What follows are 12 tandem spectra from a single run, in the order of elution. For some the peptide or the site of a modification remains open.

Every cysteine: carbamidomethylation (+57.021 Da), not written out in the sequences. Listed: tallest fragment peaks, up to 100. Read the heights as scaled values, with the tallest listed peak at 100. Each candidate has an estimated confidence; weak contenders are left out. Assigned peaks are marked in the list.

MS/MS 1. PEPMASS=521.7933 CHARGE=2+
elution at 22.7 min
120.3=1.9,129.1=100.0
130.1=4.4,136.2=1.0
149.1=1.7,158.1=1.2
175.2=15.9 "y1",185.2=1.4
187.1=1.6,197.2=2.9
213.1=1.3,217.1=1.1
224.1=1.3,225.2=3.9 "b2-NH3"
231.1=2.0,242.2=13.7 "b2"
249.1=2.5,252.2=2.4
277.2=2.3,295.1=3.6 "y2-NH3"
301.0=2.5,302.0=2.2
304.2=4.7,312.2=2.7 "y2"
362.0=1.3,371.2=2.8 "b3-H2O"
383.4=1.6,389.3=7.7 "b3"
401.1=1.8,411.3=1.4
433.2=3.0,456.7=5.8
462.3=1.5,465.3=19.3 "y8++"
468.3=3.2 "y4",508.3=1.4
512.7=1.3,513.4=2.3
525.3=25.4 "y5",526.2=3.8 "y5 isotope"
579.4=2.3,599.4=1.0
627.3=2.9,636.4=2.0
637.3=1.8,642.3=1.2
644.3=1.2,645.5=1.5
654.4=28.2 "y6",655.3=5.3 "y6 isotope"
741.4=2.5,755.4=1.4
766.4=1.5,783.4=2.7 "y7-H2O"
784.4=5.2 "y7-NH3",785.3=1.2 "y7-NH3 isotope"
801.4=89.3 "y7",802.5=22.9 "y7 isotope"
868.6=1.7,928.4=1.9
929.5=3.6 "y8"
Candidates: {"LKFEGGVHR": "confident"}
Chemical formula: C47H75N15O12
Theoretical neutral mass: 1041.5720 Da
Matched intensity: 59%
From protein: Peptide chain release factor 1 (prfA, A0R214)
Residues the ladder does not order: G6-V7

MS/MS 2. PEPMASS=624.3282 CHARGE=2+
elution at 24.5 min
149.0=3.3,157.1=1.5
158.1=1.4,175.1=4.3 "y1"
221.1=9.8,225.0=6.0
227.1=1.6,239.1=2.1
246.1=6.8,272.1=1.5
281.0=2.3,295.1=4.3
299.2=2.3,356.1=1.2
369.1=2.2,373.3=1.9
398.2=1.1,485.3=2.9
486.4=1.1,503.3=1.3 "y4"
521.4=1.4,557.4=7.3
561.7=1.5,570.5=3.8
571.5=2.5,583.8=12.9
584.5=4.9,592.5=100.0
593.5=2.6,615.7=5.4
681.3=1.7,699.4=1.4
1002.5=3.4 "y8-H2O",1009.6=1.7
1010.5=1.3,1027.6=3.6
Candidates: {"RAQELM[Oxidation]LTNR": "probable"}
Chemical formula: C50H90N18O17S
Theoretical neutral mass: 1246.6452 Da
Matched intensity: 4%
From protein: Enoyl-CoA hydratase/isomerase (MSMEG_4299, A0R088)
Residues the ladder does not order: R1-M6, L7-N9

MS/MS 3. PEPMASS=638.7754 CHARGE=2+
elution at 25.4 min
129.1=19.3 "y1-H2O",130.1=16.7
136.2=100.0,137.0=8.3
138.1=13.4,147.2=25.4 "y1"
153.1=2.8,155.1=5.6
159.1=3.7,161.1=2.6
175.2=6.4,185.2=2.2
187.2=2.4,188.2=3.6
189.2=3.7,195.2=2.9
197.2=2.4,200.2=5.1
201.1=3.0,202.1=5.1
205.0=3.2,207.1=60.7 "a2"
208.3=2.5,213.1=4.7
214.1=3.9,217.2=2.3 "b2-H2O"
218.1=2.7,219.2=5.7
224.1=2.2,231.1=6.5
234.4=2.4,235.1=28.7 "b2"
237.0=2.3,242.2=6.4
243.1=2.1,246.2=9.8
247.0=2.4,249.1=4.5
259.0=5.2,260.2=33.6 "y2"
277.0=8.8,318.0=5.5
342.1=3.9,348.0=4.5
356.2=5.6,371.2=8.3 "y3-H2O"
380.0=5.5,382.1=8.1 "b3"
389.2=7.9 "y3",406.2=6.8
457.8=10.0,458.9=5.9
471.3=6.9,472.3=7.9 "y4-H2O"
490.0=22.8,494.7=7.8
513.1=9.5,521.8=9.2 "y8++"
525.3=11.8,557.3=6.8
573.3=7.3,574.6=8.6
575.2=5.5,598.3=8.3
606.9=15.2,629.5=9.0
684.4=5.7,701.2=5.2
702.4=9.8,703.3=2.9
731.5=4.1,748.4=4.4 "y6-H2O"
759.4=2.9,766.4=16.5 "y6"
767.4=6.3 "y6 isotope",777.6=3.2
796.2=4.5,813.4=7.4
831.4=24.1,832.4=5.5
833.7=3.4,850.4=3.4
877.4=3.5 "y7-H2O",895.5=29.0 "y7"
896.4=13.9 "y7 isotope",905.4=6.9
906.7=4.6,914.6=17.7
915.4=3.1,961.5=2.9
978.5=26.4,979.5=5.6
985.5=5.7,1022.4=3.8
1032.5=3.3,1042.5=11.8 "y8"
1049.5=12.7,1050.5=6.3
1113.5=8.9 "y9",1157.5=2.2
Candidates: {"YAM[Oxidation]EEM[Oxidation]TELK": "confident"}
Chemical formula: C53H85N11O21S2
Theoretical neutral mass: 1275.5363 Da
Matched intensity: 33%
From protein: Aldehyde Dehydrogenase (MSMEI_2110, I7FAK0)
Residues the ladder does not order: E5-T7

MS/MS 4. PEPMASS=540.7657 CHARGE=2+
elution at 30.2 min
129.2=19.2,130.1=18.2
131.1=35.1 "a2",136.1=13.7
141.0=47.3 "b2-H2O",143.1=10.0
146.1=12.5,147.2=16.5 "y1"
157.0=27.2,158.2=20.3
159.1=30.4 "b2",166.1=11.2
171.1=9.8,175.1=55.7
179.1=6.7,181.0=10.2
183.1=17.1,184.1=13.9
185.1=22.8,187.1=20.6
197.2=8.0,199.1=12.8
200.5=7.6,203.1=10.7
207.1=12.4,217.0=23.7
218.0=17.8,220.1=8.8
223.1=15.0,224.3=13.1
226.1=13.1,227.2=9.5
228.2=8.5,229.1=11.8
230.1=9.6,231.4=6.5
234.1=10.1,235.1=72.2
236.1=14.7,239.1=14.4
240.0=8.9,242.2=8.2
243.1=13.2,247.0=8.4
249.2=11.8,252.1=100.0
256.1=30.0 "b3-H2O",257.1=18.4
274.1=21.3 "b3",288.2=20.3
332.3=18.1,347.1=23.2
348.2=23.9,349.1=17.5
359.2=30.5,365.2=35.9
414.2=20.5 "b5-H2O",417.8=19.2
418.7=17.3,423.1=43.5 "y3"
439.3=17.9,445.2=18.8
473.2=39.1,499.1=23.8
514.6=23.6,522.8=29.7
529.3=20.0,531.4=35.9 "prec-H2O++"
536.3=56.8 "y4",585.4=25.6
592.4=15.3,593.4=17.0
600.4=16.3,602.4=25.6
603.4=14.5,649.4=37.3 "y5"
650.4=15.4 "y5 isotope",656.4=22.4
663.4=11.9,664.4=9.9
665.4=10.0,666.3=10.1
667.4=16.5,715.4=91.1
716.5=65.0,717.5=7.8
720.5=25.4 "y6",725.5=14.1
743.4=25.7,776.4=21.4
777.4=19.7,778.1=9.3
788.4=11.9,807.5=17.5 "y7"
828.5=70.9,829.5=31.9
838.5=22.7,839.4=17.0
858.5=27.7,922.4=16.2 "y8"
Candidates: {"GTDSALLM[Oxidation]EK": "confident"}
Chemical formula: C44H77N11O18S
Theoretical neutral mass: 1079.5169 Da
Matched intensity: 20%
From protein: Alpha/beta hydrolase fold protein (MSMEI_2029, I7FAC0)
Residues the ladder does not order: G1-T2, M8-E9

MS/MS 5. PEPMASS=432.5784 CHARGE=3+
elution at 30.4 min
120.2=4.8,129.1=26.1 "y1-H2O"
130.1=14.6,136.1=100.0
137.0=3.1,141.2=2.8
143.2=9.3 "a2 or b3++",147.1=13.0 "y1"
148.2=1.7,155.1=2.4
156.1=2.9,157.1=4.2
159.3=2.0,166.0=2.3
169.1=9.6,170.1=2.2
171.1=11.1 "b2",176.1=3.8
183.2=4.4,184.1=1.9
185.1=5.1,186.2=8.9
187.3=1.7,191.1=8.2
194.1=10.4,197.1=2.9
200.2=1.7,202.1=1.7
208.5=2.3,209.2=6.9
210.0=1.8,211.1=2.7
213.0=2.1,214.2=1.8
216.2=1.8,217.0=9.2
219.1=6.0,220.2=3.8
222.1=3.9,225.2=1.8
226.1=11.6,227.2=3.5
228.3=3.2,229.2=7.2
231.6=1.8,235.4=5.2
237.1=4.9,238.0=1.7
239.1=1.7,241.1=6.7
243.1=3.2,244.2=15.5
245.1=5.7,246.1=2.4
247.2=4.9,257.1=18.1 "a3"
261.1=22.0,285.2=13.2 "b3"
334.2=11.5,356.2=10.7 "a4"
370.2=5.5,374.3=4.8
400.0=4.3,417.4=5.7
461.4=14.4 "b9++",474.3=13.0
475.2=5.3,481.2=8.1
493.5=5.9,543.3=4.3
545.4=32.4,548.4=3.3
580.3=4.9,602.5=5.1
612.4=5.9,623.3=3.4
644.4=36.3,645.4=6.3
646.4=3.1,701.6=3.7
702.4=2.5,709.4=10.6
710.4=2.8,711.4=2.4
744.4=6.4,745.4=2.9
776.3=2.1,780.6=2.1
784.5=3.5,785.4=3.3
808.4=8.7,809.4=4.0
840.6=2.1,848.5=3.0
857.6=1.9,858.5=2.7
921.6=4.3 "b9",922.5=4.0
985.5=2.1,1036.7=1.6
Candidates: {"VANVLPETPDIK": "probable"}
Chemical formula: C58H98N14O19
Theoretical neutral mass: 1294.7133 Da
Matched intensity: 17%
From protein: Medium/long-chain-fatty-acid--CoA/3-oxocholest-4-en-26-oate--CoA ligase (fadD19, A0R4Q2)
Residues the ladder does not order: V1-A2, V4-P9, D10-I11

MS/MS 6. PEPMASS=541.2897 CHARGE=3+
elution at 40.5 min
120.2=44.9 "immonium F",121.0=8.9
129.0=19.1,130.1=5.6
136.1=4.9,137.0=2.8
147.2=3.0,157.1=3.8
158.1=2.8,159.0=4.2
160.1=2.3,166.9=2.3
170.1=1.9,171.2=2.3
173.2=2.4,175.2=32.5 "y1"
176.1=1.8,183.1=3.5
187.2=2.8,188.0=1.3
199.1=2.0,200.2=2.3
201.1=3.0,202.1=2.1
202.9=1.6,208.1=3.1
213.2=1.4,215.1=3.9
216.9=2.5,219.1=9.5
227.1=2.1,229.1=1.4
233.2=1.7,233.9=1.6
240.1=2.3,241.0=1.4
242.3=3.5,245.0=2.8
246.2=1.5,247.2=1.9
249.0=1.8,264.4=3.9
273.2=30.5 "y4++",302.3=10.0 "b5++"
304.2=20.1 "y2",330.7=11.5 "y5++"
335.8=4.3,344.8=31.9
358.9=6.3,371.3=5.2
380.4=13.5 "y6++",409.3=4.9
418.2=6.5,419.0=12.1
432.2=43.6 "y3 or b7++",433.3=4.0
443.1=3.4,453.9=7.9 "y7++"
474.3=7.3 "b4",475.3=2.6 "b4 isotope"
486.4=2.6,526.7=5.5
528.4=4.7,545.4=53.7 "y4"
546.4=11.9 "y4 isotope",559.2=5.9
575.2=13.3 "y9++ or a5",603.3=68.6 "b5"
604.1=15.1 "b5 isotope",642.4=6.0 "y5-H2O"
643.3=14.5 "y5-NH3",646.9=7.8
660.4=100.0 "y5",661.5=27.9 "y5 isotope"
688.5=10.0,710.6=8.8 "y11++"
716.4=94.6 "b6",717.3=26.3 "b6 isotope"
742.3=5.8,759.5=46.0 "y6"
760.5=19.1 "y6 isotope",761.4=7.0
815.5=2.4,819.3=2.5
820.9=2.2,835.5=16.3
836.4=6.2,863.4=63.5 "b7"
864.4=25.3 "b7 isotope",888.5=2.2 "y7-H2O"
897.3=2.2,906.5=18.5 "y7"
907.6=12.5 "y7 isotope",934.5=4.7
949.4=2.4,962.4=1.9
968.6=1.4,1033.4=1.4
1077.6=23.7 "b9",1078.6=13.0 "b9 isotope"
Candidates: {"TTRDEIFVDLKER": "confident"}
Chemical formula: C70H116N20O24
Theoretical neutral mass: 1620.8471 Da
Matched intensity: 74%
From protein: Bifunctional protein FolD (folD, A0QSY5)
Residues the ladder does not order: R3-D4, L10-K11

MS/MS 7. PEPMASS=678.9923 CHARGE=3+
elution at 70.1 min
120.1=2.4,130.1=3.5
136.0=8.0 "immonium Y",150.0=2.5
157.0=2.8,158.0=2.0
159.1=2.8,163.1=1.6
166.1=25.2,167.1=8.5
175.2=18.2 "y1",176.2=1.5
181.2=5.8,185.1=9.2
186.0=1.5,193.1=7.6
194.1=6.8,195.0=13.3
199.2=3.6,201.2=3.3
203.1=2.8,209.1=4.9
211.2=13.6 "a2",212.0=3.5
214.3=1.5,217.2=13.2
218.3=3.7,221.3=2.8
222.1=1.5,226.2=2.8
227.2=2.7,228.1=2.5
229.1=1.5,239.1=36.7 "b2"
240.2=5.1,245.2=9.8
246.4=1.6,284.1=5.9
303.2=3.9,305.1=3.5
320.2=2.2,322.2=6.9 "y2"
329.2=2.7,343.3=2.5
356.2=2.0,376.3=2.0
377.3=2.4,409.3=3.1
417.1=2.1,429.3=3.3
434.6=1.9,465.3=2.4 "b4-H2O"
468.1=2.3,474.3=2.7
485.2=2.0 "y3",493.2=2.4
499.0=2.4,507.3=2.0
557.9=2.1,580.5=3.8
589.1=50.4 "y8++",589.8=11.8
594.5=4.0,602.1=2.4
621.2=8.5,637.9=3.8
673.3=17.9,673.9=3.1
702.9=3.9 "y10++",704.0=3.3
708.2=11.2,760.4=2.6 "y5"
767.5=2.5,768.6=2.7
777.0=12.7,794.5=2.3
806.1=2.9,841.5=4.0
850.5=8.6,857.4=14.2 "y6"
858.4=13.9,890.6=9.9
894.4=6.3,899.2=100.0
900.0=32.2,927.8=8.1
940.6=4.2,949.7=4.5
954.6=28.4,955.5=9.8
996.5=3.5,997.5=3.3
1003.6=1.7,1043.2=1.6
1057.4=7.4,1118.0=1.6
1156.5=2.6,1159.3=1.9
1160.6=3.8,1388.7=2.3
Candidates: {"HTPFFNNYRPQFYFR picked at isotope +1": "likely"}

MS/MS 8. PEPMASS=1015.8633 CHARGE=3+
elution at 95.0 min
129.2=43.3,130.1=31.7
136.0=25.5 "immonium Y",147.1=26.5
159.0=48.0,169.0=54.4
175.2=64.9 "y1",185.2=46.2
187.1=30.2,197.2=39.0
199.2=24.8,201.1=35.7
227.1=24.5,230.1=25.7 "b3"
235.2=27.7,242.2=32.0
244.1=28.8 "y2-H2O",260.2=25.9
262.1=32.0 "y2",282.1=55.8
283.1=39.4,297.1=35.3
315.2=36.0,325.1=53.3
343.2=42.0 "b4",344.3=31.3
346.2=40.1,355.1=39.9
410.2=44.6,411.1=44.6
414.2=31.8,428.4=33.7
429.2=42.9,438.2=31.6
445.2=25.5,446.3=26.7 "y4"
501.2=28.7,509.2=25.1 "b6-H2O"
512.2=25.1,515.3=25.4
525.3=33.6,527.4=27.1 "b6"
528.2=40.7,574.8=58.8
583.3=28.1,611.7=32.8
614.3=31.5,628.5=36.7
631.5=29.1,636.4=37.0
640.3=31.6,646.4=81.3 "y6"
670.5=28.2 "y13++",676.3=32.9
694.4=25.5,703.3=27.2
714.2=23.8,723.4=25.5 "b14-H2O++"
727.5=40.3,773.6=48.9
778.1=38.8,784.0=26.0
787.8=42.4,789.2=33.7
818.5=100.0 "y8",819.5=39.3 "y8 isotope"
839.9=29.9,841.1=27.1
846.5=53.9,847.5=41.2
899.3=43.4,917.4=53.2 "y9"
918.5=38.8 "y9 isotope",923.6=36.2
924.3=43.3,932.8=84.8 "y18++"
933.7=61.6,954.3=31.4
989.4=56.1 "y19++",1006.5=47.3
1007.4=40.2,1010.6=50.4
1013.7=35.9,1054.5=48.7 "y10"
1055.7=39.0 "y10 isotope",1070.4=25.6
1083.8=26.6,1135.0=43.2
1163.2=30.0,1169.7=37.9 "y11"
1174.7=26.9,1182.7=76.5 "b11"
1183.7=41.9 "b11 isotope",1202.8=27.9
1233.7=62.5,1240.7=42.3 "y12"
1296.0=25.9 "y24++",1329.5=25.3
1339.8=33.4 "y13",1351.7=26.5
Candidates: {"GATLLAHNYQLPAIQDVADHVGDSLALSR": "confident"}
Chemical formula: C133H213N39O43
Theoretical neutral mass: 3044.5679 Da
Matched intensity: 30%
From protein: Quinolinate synthase (nadA, I7G8R1)
Residues the ladder does not order: G1-T3, H7-Q10, P12-D16, G22-D23, S24-L25, A26-L27

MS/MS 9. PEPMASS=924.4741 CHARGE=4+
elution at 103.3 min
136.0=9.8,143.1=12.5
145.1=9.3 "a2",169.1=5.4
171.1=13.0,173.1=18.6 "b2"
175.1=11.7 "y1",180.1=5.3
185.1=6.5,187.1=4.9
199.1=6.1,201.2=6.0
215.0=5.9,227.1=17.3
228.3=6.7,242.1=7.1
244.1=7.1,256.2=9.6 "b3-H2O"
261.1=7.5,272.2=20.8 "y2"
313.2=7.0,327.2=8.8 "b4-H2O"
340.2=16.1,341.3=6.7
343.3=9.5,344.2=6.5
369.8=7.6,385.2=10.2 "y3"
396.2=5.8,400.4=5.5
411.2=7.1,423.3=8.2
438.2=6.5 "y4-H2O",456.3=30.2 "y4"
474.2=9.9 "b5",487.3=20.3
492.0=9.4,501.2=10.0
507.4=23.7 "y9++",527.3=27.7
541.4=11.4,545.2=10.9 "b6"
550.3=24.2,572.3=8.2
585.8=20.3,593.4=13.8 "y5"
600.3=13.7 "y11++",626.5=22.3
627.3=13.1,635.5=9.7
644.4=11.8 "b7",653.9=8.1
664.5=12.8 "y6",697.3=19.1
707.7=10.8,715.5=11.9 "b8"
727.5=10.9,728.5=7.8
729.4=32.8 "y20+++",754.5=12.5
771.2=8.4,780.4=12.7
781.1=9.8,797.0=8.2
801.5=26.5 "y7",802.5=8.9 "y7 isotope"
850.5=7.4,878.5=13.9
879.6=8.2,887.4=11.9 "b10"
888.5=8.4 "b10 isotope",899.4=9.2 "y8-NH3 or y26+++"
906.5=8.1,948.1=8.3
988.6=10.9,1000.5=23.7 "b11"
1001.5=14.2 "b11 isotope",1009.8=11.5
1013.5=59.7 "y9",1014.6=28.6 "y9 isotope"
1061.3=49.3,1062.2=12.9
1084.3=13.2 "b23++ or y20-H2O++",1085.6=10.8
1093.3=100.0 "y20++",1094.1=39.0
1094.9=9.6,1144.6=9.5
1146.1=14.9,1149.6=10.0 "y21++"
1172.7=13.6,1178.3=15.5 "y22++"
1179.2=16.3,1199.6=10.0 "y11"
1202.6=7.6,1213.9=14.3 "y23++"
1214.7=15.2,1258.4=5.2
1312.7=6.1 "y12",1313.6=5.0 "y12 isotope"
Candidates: {"TATAEAVAGDIVAVAGIPEIM[Oxidation]IGDTLADPDHAHALPR": "confident"}
Chemical formula: C160H260N44O54S
Theoretical neutral mass: 3693.8672 Da
Matched intensity: 45%
From protein: Large ribosomal subunit assembly factor BipA (typA, I7G6X1)
Residues the ladder does not order: T1-A2, T3-E5, G9-D10, V12-V14, P18-T25, A27-D28, P29-D30

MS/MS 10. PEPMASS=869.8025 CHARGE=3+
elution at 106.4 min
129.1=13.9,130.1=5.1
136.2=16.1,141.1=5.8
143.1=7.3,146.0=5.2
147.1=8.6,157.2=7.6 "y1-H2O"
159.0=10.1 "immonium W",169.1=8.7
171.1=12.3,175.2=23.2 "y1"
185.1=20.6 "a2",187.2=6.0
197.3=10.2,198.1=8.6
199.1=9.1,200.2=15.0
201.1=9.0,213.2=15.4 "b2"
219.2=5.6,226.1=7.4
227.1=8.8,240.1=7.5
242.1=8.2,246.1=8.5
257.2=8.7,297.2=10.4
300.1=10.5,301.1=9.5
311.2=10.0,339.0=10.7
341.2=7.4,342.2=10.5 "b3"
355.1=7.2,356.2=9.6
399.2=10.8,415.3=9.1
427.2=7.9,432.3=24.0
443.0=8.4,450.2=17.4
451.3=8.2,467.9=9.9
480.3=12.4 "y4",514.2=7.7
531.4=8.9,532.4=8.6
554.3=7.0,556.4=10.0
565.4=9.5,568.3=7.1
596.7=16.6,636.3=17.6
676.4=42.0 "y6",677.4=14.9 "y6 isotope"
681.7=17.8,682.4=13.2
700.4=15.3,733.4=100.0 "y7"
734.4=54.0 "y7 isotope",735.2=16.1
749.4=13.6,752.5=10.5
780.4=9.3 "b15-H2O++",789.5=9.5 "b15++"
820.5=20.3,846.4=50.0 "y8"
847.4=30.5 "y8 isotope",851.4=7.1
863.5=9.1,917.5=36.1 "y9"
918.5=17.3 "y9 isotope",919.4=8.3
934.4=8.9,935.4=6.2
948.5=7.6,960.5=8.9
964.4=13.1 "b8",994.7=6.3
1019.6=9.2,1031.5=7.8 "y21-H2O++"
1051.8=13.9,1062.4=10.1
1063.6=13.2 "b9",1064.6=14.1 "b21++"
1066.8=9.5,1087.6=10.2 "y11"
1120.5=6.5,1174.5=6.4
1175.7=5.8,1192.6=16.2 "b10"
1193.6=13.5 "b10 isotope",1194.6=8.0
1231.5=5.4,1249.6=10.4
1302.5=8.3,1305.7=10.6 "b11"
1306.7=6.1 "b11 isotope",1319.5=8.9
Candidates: {"IVEWLDHAVELGASGLALGPVFASR": "confident"}
Chemical formula: C120H187N31O34
Theoretical neutral mass: 2606.3857 Da
Matched intensity: 44%
From protein: Alpha-amylase 3 (MSMEG_3576, A0QY91)
Residues the ladder does not order: I1-V2, W4-A8, G12-S14, P20-V21, F22-S24

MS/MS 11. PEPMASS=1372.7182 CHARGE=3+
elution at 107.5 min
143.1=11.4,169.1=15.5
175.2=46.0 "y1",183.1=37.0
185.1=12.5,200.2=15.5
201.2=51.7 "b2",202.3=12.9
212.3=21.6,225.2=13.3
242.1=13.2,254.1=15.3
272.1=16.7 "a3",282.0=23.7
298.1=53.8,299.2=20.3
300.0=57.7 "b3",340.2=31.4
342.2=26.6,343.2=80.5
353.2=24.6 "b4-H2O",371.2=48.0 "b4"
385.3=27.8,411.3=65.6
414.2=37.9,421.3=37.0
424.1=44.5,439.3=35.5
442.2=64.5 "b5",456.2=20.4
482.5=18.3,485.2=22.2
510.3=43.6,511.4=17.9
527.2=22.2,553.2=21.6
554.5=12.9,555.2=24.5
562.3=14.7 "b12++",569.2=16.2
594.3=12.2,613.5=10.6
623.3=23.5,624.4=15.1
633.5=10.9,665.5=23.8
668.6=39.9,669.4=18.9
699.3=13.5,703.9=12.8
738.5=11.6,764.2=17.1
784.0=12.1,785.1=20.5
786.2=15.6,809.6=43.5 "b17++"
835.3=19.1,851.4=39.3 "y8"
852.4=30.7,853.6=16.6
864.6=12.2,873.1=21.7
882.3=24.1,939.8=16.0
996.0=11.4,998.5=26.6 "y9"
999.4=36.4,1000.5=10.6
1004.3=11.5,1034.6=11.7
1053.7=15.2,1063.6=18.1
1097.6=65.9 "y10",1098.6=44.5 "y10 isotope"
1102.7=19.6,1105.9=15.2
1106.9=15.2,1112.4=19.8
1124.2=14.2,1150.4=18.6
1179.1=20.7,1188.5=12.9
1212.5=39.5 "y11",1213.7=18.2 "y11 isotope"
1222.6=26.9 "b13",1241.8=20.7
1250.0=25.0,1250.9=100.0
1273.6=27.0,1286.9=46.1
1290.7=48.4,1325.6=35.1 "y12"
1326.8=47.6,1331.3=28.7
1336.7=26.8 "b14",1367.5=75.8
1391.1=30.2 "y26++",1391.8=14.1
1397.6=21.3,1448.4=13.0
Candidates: {"EAVAALGGDPNKVNPLAPAELVIDHSVILDVFGNASAFER": "confident"}
Chemical formula: C184H291N49O58
Theoretical neutral mass: 4115.1328 Da
Matched intensity: 27%
From protein: Aconitate hydratase A (acnA, A0QX20)
Residues the ladder does not order: E1-A2, L6-K12, P15-A17, P18-I28, G33-E39

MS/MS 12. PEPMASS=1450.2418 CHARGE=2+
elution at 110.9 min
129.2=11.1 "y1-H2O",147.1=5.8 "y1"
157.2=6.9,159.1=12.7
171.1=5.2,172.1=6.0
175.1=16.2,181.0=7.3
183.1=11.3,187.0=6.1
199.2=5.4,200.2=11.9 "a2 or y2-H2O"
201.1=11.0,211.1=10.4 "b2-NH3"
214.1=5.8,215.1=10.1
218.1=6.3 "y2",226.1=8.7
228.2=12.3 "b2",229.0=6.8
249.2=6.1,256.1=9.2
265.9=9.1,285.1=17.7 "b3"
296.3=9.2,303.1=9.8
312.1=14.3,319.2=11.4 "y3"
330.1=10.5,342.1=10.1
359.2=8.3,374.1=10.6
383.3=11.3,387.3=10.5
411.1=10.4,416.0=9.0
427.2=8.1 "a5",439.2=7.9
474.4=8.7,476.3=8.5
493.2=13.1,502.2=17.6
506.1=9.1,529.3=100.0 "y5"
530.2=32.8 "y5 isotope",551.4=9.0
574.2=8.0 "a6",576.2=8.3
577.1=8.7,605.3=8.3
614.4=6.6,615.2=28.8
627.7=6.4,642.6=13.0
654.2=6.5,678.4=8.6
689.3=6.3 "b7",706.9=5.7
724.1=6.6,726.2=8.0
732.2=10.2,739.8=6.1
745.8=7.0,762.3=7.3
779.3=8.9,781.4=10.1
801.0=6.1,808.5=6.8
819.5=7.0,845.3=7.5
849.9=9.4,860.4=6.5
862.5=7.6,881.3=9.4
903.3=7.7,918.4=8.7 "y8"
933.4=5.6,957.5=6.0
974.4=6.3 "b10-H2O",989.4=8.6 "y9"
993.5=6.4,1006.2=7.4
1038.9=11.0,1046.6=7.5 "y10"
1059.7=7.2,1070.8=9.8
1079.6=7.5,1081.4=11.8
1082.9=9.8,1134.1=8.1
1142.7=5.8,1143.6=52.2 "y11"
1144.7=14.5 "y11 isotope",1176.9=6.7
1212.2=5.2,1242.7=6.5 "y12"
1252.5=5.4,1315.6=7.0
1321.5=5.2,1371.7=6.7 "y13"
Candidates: {"INGLGFSSDTLEFFEVPGAFEIPLTAK": "confident"}
Chemical formula: C136H203N29O41
Theoretical neutral mass: 2898.4691 Da
Matched intensity: 34%
From protein: 6,7-dimethyl-8-ribityllumazine synthase (ribH, A0R6M2)
Residues the ladder does not order: I1-N2, L4-S7, S8-F14, F20-I22, P23-L24

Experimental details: The sample was sourced from Mycolicibacterium smegmatis. Sample conditions: material: whole cells; medium: Middlebrook 7H9; time: mid-exponential phase (OD600 0.8); genotype: nagA deletion mutant. Protease used: trypsin. Acquisition was done on Orbitrap Fusion. Fragment m/z values are accurate only to about 0.5.